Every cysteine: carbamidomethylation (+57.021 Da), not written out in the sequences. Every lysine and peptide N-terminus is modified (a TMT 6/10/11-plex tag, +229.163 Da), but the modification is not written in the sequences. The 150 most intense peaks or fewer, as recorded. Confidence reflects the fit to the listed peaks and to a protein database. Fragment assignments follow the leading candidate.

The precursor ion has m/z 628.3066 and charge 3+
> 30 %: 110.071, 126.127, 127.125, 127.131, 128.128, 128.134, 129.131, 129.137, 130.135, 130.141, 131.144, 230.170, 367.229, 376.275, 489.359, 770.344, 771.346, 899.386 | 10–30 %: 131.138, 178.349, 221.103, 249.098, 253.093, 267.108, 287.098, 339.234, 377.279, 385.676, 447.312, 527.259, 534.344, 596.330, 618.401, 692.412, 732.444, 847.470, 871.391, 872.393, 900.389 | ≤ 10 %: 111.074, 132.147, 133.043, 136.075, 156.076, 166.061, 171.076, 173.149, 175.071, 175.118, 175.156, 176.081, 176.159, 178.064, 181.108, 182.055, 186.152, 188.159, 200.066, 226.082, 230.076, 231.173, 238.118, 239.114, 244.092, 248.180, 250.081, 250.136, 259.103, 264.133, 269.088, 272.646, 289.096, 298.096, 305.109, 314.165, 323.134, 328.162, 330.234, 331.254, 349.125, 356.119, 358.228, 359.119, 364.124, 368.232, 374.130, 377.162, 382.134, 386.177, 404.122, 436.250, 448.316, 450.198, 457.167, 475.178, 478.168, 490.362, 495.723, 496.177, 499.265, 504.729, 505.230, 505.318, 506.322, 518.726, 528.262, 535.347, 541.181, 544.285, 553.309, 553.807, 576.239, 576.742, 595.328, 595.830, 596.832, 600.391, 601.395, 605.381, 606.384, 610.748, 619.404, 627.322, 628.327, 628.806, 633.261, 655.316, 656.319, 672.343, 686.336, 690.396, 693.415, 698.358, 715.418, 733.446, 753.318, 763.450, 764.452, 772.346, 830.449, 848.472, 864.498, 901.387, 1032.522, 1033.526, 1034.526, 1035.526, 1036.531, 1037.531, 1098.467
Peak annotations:
- 376.275: y1 +K
- 489.359: y2 +I
- 618.401: y3 +E
- 732.444: y4 +N
- 847.470: y5 +D
- 367.229: b1 +H
- 527.259: b2 +C
- 264.133: b2^2
- 655.316: b3 +Q
- 328.162: b3^2
- 770.344: b4 +D
- 385.676: b4^2
- 899.386: b5 +E
- 450.198: b5^2
- 518.726: b6^2 +H
- 576.239: b7^2 +D
- 633.261: b8^2 +N
- 600.391: y3-H2O
- 715.418: y4-NH3
- 830.449: y5-NH3
- 753.318: b4-NH3
- 377.162: b4-NH3^2
- 339.234: a1
- 499.265: a2
- 871.391: a5
- 230.076: internal-DN
- 239.114: internal-EH-CO
- 244.092: internal-QD
- 249.098: internal-EH-H2O
- 253.093: internal-HD
- 267.108: internal-EH
- 289.096: internal-CQ
- 359.119: internal-DNE
- 364.124: internal-DEH-H2O
- 382.134: internal-DEH
- 404.122: internal-CQD
- 496.177: internal-EHDN
- 110.071: H immonium
- 133.043: C(cam) immonium
- 230.170: cleaved tag
- 126.127: reporter
- 127.125: reporter
- 127.131: reporter
- 128.128: reporter
- 128.134: reporter
- 129.131: reporter
- 129.137: reporter
- 130.135: reporter
- 130.141: reporter
- 131.138: reporter
- 131.144: reporter
- 111.074: H immonium M+1
- 132.147: reporter M+1
- 231.173: cleaved tag M+1
- 368.232: b1 M+1
- 377.279: y1 M+1
- 386.177: b4^2 M+1
- 490.362: y2 M+1
- 528.262: b2 M+1
- 576.742: b7^2 M+1
- 601.395: y3-H2O M+1
- 619.404: y3 M+1
- 656.319: b3 M+1
- 733.446: y4 M+1
- 771.346: b4 M+1
- 772.346: b4 M+2
- 848.472: y5 M+1
- 872.393: a5 M+1
- 900.389: b5 M+1
- 901.387: b5 M+2
Assignment: HCQDEHDNEIK (very high, 99%)
Modified residues: only the fixed ones
Molecular formula: C72[13C]8H125N21[15N]2O27S
Monoisotopic mass: 1881.9045 Da
Precursor error: -3.5 ppm
Matched intensity: 76%
Cleavages seen: 10 of 10
Species: Homo sapiens
Measured neutral mass: 1881.898 Da
Residues the ladder does not order: none

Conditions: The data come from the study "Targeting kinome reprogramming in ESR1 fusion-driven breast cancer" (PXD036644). Species in the dataset: Homo sapiens and Mus musculus. Recorded for this sample: material: patient-derived xenograft tumor; clinical group: ER-positive breast cancer; fraction: 05. The proteins were cleaved with trypsin. MS2 spectra: HCD, acquired on LTQ Orbitrap.